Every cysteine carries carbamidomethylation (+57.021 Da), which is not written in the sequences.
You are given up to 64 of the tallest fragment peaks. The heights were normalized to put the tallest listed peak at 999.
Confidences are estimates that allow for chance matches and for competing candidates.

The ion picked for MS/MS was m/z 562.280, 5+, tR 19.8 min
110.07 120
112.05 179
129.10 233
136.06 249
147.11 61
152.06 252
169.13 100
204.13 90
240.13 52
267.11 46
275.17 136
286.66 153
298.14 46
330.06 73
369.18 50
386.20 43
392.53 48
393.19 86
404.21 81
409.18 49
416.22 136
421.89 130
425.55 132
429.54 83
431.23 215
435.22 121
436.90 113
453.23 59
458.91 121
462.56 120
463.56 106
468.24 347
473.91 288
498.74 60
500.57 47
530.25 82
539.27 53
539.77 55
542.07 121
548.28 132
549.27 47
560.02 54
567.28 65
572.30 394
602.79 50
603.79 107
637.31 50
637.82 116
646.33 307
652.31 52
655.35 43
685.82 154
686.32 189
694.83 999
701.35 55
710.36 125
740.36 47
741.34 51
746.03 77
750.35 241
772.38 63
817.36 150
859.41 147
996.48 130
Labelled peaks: {"694.83": "y14^2", "572.30": "y6", "646.33": "b11^2", "473.91": "b12^3", "750.35": "y15-NH3^2", "129.10": "y1-H2O", "431.23": "b11^3", "686.32": "y14-NH3^2", "685.82": "y14-H2O^2", "286.66": "y6^2", "859.41": "y9", "275.17": "y3", "548.28": "b9^2", "996.48": "y10", "710.36": "b12^2", "110.07": "H immonium", "637.82": "b11-NH3^2", "463.56": "y14^3", "204.13": "y2", "393.19": "internal-PSAH", "530.25": "internal-PSAHH", "404.21": "y4", "746.03": "b20^3", "772.38": "y8", "147.11": "y1", "498.74": "y10^2", "539.77": "b9-NH3^2", "701.35": "b6", "539.27": "y16^3", "240.13": "b2-H2O", "369.18": "b3-H2O", "602.79": "y12^2", "298.14": "internal-AEP", "267.11": "internal-HE", "386.20": "y4-H2O"}
Leading candidate: KEEKEGKHEPVQPSAHHSAEPAEAGK (confidence 0.99)
Formula: C119H187N37O42
Explained intensity: 62%
Bond coverage: 14 of 25
Protein: Methyl-CpG-binding protein 2 (MECP2, P51608)
Measured neutral mass: 2806.364 Da

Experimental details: The specimen is from Homo sapiens. Proteins were proteolysed with trypsin. Fragmentation method: HCD.